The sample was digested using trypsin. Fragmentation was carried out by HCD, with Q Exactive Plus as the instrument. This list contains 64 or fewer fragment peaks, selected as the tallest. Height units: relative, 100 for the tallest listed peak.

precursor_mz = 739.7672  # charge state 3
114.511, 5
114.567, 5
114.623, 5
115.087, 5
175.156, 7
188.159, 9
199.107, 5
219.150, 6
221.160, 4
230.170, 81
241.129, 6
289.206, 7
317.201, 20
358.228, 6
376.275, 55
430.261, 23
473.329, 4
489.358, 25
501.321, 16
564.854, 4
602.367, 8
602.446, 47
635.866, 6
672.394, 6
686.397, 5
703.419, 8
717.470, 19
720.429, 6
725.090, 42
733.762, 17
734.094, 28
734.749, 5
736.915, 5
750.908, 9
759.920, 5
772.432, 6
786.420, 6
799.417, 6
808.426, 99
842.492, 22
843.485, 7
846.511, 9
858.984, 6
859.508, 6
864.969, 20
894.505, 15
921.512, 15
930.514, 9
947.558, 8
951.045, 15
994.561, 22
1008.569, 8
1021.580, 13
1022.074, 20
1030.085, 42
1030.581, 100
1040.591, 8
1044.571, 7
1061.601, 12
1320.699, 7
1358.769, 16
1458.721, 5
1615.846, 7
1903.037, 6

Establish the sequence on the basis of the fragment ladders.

Precursor (3+) at m/z 739.7672: neutral mass 2216.280 Da.

y series, read from the C-terminus, starting from water plus a proton (19.018):
y1 376.275: +357.257 = K(+229.16)
y2 489.358: +113.083 = L/I
y3 602.446: +113.088 = L/I
y4 717.470: +115.024 = D
y5 846.511: +129.041 = E
y6 947.558: +101.047 = T
y7 1061.601: +114.043 = N
y(n) 1358.769: +297.168 = residues not identified by this step
Interval from the last y ion to the full peptide (MH+): 858.52 = residues not identified by this step

b series, N-terminal end first, starting from the mass of a proton (1.007):
b1 317.201: +316.194 = S with the terminal +229.16
b3 501.321: +184.120 = a mass that would fit A + L/I
b4 602.367: +101.046 = T
b5 703.419: +101.052 = T
b(n) 1615.846: +912.427 = residues not identified by this step
Subtracting water and the last b ion from MH+: 583.43 = residues not identified by this step

Between the cleavages of b 703.419 and y 1358.769, by the precursor mass: 156.11 = R

Sequence with mass gaps: [TMT6plex]-S[gap 184.120]TTR[gap 297.168]NTEDLLK[TMT6plex]. I and L are not distinguished.

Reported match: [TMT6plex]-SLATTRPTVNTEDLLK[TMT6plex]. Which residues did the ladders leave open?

184.120 Da is LA, whose residues add up to 184.121.
297.168 Da is PTV, whose residues add up to 297.169.
Calculated mass 2216.278 Da; observed 2216.280 Da.

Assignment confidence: firm, 99%
Peak assignments:
- int. PT, 199.107
- intact tag, 230.170
- a1, 289.206
- b1, 317.201
- y1, 376.275
- b6(2+), 430.261
- a3, 473.329
- y2, 489.358
- b3, 501.321
- b4, 602.367
- y3, 602.446
- b10(2+), 635.866
- b11(2+), 686.397
- b5, 703.419
- y4, 717.470
- precursor-18(3+), 733.762
- precursor-17(3+), 734.094
- b12(2+), 750.908
- b13-18(2+), 799.417
- b13(2+), 808.426
- b6-17, 842.492
- y5, 846.511
- y13(2+), 858.984
- b14(2+), 864.969
- y14(2+), 894.505
- b15(2+), 921.512
- y6, 947.558
- y15(2+), 951.045
- b8-17, 1040.591
- y7-17, 1044.571
- y7, 1061.601
- y10, 1358.769
- b13, 1615.846